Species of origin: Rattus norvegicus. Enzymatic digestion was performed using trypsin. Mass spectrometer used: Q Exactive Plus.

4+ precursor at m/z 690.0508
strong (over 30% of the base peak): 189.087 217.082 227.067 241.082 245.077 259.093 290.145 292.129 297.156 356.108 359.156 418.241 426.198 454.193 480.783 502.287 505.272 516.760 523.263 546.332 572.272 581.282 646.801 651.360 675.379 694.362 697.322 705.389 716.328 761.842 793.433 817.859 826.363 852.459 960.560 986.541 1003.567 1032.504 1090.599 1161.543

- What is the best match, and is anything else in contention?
  1) YQGDGIVEDEEETMENNEEKKDR, 99%

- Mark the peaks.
  y(2) at 290.15 | b(2) at 292.13 | y(3) at 418.24 | y(8)(2+) at 516.76 | y(4) at 546.33 | y(9)-H2O(2+) at 572.27 | y(9)(2+) at 581.28 | y(10)(2+) at 646.80 | y(5) at 675.38 | y(11)(2+) at 697.32 | b(7)-NH3 at 716.33 | y(12)(2+) at 761.84 | y(13)-NH3(2+) at 817.86 | y(13)(2+) at 826.36 | y(8) at 1032.50 | y(9) at 1161.54

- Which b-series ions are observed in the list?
  b2.